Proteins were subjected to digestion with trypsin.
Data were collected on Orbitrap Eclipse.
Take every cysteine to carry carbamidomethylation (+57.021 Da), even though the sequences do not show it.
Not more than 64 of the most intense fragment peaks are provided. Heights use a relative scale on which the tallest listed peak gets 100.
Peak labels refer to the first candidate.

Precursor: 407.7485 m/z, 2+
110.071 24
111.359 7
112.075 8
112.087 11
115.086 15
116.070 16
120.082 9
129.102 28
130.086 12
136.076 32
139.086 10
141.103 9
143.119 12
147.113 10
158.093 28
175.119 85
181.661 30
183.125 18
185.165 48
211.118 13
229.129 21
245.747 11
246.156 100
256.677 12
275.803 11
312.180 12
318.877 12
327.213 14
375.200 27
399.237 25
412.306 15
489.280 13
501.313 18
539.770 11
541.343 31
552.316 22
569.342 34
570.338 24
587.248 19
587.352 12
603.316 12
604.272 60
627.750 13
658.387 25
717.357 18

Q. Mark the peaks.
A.
- 112.09: Imm-R-NH3
- 158.09: y1-NH3
- 175.12: y1
- 211.12: b2-NH3
- 229.13: y2-NH3
- 246.16: y2
- 312.18: b6-NH3++
- 327.21: b3
- 375.20: y3
- 399.24: parent-NH3++
- 541.34: a5
- 552.32: b5-NH3
- 569.34: b5
- 587.35: y5
- 658.39: y6

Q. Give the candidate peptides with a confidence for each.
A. {"RAVIEAR": "high, 99%"}

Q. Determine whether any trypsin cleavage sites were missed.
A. Yes: after R1 (1 in all).